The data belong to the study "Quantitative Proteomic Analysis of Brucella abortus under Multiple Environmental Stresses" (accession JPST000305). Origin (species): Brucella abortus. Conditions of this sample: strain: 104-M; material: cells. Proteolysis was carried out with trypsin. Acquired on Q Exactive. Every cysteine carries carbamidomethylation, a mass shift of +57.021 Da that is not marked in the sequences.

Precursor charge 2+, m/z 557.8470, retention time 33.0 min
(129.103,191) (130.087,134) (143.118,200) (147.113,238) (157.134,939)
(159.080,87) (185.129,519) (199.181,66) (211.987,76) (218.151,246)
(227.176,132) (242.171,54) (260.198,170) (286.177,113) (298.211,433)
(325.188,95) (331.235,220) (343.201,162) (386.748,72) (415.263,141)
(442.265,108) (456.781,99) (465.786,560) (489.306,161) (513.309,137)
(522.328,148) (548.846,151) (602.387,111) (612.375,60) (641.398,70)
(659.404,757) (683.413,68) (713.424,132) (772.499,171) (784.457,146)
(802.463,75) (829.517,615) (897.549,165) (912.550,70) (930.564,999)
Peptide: LALAEKTLGAK
How sure: strong
Molecular formula: C50H91N13O15
Precursor error: +3.3 ppm
Explained intensity: 57%
Protein match: SoxG, sarcosine oxidase, gamma subunit (soxG, Q57FF0)
Location: 39-49
Taxon: Brucella abortus
Neutral mass: 1113.679 Da
Order not shown by the fragments: L1-A2, A4-K6, T7-G9
Annotated peaks:
- 129.103: y1-18
- 130.087: y1-17
- 147.113: y1
- 157.134: a2
- 185.129: b2
- 218.151: y2
- 298.211: b3
- 343.201: int(TLGA)
- 442.265: int(LAEK)
- 456.781: y9-18^2
- 465.786: y9^2
- 489.306: y5
- 548.846: precursor-18^2
- 897.549: b9
- 912.550: y9-18
- 930.564: y9